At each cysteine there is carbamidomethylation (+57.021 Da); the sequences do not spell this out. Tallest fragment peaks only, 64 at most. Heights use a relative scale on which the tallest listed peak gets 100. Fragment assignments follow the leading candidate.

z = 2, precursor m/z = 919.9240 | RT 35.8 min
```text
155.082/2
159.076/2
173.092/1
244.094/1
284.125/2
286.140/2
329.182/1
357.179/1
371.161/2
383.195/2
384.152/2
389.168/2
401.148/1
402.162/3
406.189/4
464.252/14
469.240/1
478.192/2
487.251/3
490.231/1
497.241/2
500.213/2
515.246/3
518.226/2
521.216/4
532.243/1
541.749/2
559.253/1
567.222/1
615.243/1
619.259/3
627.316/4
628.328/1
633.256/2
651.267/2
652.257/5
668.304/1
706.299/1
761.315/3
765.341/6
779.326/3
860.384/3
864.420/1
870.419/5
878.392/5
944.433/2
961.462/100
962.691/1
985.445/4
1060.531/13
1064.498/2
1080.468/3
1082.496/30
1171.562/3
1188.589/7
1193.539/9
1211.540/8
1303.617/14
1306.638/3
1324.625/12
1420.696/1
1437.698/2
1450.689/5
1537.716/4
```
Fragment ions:
m/z 406.19: y3
m/z 521.22: y4
m/z 652.26: y5
m/z 765.34: y6
m/z 961.46: y8
m/z 1060.53: y9
m/z 1188.59: y10
m/z 1303.62: y11
m/z 1450.69: y12
m/z 1537.72: y13
m/z 173.09: b2
m/z 389.17: b4
m/z 651.27: b6
m/z 779.33: b7
m/z 878.39: b8
m/z 944.43: y8-NH3
m/z 1171.56: y10-NH3
m/z 155.08: b2-H2O
m/z 284.13: b3-H2O
m/z 371.16: b4-H2O
m/z 518.23: b5-H2O
m/z 633.26: b6-H2O
m/z 761.32: b7-H2O
m/z 860.38: b8-H2O
m/z 244.09: DQ internal
m/z 478.19: SFDQ internal
m/z 490.23: FDQV internal
Putative peptide: ATESFDQVPVLMDCAR 99%
PTMs: only the fixed ones | Cleavages seen: 11 of 15 | Order taken from the database: A1-T2, P9-V10, C14-R16

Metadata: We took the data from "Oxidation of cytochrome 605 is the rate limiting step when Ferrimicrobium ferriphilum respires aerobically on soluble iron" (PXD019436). Material from Ferrimicrobium acidiphilum DSM 19497 was analysed. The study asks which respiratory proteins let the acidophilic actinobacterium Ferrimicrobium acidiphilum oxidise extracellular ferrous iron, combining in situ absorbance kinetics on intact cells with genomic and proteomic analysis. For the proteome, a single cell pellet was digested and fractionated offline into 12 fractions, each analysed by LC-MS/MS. The sample: strain: DSM 19497; material: cells. Digestion protease: trypsin. Acquisition: HCD on Orbitrap Fusion.